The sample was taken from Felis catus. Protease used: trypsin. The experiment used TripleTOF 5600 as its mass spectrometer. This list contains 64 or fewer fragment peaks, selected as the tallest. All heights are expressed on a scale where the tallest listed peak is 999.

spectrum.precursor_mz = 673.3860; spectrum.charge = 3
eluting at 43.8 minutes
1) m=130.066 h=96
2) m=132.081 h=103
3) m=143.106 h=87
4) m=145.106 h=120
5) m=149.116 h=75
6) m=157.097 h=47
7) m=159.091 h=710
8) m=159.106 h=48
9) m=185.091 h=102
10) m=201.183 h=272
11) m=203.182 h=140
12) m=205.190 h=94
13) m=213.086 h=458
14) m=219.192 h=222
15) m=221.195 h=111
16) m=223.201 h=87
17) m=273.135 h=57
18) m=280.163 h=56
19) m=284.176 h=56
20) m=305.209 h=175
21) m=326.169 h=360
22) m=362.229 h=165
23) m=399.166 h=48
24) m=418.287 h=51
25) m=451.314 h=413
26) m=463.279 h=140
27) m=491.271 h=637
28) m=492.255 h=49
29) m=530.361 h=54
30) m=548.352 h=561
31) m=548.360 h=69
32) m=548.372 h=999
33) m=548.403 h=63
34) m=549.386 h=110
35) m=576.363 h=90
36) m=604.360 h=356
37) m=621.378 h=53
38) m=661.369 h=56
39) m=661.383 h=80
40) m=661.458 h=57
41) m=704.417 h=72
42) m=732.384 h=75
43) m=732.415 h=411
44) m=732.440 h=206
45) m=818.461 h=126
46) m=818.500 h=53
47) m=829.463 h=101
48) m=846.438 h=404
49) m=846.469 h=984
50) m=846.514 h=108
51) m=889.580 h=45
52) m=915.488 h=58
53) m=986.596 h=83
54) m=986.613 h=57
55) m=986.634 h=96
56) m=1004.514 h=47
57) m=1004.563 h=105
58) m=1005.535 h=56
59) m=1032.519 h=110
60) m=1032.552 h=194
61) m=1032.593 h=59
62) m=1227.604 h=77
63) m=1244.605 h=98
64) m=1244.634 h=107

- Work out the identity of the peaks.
  - y1, 451.314
- y2, 548.372
- y3, 661.458
- y5, 889.580
- y6, 986.613
- b1, 362.229
- b2, 491.271
- b3, 604.360
- b4, 732.415
- b5, 846.469
- b6, 1032.552
- b8, 1244.634
- y2-18, 530.361
- b8-17, 1227.604
- a2, 463.279
- a3, 576.363
- internal PD-28, 185.091
- internal PD, 213.086
- internal PDL, 326.169
- internal WPD, 399.166
- immonium W, 159.091

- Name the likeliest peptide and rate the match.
  [iTRAQ8plex]-GELQNWPDLLPK[iTRAQ8plex]
Posterior probability: 99%
Close rivals: nothing close

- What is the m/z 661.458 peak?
  Peak m/z 661.458 -> y3: the last 3 residues (LPK), charge 1+.

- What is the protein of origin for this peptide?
  Importin N-terminal domain-containing protein (TNPO1, A0ABI7YDY2), residues 129 to 140.